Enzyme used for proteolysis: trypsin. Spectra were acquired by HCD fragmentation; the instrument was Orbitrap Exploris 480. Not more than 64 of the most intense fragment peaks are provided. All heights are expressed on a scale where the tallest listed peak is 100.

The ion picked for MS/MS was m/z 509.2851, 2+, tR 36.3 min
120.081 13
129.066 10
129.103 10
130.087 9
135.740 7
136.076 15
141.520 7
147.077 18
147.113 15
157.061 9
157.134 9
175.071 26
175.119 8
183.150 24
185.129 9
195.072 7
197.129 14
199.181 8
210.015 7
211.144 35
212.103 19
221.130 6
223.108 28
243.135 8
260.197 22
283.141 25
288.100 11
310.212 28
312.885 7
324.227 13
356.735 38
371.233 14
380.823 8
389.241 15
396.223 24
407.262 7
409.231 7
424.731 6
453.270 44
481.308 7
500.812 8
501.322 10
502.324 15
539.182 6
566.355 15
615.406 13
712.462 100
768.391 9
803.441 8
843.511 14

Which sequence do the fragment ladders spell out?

From precursor m/z 509.2851 and charge 2+, the neutral mass comes to 1016.556 Da.

y ions in order from the C-terminus, measured from water plus a proton (19.018):
y1 147.113: +128.095 = K
y2 260.197: +113.084 = L/I
y3 389.241: +129.044 = E
y4 502.324: +113.083 = L/I
y5 615.406: +113.082 = L/I
y6 712.462: +97.056 = P
y7 843.511: +131.049 = M
Last y -> MH+ (whole peptide): 174.05 = tentatively S + S

Combined: [174.05]MPLLELK. These steps give only the mass of each gap. Any L could be I.

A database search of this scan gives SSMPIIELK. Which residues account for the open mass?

174.05 = SS (calculated 174.064)
Its calculated mass is 1016.558 Da, and the precursor gives 1016.556.

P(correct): 99%
Interpreted peaks:
| m/z | ion |
|---|---|
| 712.462 | y6 |
| 453.270 | int PIIE |
| 356.735 | y6++ |
| 211.144 | int PI |
| 175.071 | b2 |
| 183.150 | int PI-CO |
| 260.197 | y2 |
| 147.077 | a2 |
| 389.241 | y3 |
| 502.324 | y4 |
| 566.355 | int PIIEL |
| 147.113 | y1 |
| 843.511 | y7 |
| 371.233 | y3-H2O |
| 615.406 | y5 |
| 324.227 | int PII |
| 288.100 | b3-H2O |
| 129.103 | y1-H2O |
| 130.087 | y1-NH3 |
| 157.061 | b2-H2O |
| 243.135 | int IE |